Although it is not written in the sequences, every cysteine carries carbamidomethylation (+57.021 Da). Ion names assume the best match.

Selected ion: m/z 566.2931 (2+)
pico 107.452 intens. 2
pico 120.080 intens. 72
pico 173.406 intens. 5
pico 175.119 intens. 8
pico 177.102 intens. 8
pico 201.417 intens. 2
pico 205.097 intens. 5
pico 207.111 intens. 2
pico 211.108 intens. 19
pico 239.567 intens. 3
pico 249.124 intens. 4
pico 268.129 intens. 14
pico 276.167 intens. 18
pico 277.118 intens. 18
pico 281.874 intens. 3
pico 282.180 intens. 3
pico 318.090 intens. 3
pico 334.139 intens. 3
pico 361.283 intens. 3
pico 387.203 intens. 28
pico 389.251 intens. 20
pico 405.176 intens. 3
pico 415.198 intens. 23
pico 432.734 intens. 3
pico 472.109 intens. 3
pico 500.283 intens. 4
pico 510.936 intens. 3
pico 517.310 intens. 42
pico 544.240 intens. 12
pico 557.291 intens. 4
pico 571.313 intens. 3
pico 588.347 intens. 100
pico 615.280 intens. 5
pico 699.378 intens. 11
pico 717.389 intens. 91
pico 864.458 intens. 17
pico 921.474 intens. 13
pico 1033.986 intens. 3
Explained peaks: y1 +R at 175.119, y2 +T at 276.167, y3 +I at 389.251, y4 +Q at 517.310, y5 +A at 588.347, y6 +E at 717.389, y7 +F at 864.458, y7^2 at 432.734, y8 +G at 921.474, b2 +LN(-17.03) at 211.108, b3 +G at 268.129, b4 +F at 415.198, b5 +E at 544.240, b6 +A at 615.280, y4-NH3 at 500.283, y6-H2O at 699.378, a4 at 387.203, precursor-H2O^2 at 557.291, GF-CO internal at 177.102, GF internal at 205.097, FE-CO internal at 249.124, FE internal at 277.118, GFE internal at 334.139, GFEA internal at 405.176, imm F at 120.080
ID: LN(-17.03)GFEAQITR
Reliability: 75%

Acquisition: Taxonomy: Ferrimicrobium acidiphilum DSM 19497. Recorded for this sample: strain: DSM 19497; material: cells. The proteins were cleaved with trypsin. For these measurements the instrument was Orbitrap Fusion and fragmentation was done by HCD.